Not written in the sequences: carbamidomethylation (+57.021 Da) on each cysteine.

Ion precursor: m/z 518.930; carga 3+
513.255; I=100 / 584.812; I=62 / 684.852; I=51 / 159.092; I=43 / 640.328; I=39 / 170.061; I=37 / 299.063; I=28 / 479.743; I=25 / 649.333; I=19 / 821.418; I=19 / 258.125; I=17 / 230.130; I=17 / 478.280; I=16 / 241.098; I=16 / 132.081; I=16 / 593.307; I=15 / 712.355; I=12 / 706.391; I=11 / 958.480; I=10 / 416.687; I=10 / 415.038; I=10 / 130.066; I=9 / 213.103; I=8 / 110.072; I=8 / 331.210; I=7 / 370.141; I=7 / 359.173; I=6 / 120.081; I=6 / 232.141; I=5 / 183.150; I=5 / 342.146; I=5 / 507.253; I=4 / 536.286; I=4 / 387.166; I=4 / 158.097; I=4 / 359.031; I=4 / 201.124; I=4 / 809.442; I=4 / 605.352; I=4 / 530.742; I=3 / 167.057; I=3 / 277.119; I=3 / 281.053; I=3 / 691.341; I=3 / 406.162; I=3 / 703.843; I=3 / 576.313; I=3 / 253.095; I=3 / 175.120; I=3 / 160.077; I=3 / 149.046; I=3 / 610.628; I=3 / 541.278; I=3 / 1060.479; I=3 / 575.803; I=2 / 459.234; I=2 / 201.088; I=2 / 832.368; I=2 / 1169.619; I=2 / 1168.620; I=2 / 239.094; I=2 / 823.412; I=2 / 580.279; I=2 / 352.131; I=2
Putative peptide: WAEPIHDLDFVGR
Confidence: 0.99
Other contenders: n/a
Explained intensity: 69%; Backbone bonds with an ion: 12 of 12; Source protein: tRNA (guanine(26)-N(2))-dimethyltransferase (TRMT1, Q9NXH9); Position in protein: 398-410; Organism: Homo sapiens
Peak assignments:
110.072 → immonium H
120.081 → immonium F
159.092 → immonium W
175.120 → y1
201.088 → internal AE
230.130 → a2
232.141 → y2
253.095 → internal HD
258.125 → b2
331.210 → y3
359.173 → a3
387.166 → b3
478.280 → y4
479.743 → y8++
513.255 → parent-NH3+++
536.286 → y9++
575.803 → y10-H2O++
576.313 → internal PIHDL
584.812 → y10++
593.307 → y5
640.328 → y11-H2O++
649.333 → y11++
684.852 → y12++
691.341 → internal PIHDLD
706.391 → y6
821.418 → y7
958.480 → y8
1168.620 → y10
1169.619 → y10 isotope

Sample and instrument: Taxonomy: Homo sapiens. Fragmentation was carried out by HCD.